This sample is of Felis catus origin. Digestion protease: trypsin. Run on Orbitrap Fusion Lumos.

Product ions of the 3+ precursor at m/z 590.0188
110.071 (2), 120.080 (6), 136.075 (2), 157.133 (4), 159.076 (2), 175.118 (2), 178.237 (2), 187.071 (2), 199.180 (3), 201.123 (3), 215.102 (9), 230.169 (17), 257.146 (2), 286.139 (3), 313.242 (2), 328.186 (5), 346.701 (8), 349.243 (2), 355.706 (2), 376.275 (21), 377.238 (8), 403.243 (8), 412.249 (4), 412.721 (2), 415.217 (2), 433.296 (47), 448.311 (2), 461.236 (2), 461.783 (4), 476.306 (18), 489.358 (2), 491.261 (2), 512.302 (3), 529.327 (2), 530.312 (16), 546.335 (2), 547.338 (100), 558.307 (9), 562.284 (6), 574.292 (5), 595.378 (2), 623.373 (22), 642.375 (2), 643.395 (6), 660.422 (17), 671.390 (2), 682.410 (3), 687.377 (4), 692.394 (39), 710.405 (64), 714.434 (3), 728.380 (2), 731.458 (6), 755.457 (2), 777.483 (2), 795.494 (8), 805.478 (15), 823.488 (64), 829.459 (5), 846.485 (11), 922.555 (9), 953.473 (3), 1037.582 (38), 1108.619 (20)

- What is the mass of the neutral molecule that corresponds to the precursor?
  1767.035 Da, obtained as 3 × (m/z − 1.00728).

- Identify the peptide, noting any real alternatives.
  [TMT6plex]-FVFSLVDAINGK[TMT6plex]
How sure: very high, 99%

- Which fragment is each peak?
  y1 (376.275), y2 (433.296), y3 (547.338), y4 (660.422), y5 (731.458), y6 (846.485), b1 (377.238), b2 (476.306), b3 (623.373), b4 (710.405), b5 (823.488), b6 (922.555), b7 (1037.582), b8 (1108.619), y3-18 (529.327), y3-17 (530.312), y4-17 (643.395), y5-17 (714.434), y6-17 (829.459), b4-18 (692.394), b5-18 (805.478), a1 (349.243), a2 (448.311), a3 (595.378), a4 (682.410), a5 (795.494), internal DA-28 (159.076), internal DA (187.071), internal SL (201.123), internal VD (215.102), internal VDA (286.139), internal LVD (328.186), internal SLVD (415.217), immonium F (120.080), tag ion (230.169)

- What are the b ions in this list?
  b1, b2, b3, b4, b5, b6, b7 and b8.